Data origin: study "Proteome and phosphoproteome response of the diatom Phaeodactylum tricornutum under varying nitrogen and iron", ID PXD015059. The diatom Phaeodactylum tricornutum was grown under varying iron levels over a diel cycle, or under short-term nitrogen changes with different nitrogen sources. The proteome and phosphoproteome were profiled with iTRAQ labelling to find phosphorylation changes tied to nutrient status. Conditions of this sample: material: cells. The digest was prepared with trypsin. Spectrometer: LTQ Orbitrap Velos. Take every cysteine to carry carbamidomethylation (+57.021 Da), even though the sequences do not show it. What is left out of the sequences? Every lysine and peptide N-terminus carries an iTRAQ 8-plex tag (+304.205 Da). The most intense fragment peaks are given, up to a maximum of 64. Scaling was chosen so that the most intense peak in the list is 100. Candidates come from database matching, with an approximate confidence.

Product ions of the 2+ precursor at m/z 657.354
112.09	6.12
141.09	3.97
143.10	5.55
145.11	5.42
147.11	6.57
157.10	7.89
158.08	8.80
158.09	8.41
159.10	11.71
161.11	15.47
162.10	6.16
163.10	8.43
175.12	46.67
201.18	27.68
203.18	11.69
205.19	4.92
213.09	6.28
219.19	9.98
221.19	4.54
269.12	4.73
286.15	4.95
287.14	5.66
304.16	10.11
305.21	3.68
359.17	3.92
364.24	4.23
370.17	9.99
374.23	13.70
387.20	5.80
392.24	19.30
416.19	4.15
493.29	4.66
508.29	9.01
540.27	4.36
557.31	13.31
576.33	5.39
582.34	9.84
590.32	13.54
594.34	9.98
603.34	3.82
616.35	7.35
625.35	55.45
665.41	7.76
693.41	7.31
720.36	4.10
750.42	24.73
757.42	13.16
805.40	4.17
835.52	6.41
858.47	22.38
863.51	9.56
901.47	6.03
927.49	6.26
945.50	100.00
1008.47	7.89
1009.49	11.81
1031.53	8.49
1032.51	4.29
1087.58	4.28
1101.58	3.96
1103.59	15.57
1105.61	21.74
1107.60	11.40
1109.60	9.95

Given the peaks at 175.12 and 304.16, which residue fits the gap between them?
The gap is 129.04, which matches glutamate (E), residue mass 129.04.

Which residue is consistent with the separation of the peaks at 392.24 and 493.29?
The interval measures 101.05 and matches threonine (T), residue mass 101.05.

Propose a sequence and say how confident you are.
1) STTVGLM(ox)ER (near certain, 99%)

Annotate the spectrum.
y1 175.12, y2 304.16, y6 720.36, b1 392.24, b2 493.29, b3 594.34, b4 693.41, b5 750.42, b6 863.51, y2-H2O 286.15, y2-NH3 287.14, y3-CH4SO 387.20, y5-CH4SO 557.31, y7-CH4SO 757.42, y8-CH4SO 858.47, b3-H2O 576.33, a1 364.24, a4 665.41, a6 835.52, precursor-CH4SO++ 625.35, imm R-NH3 112.09, whole tag 305.21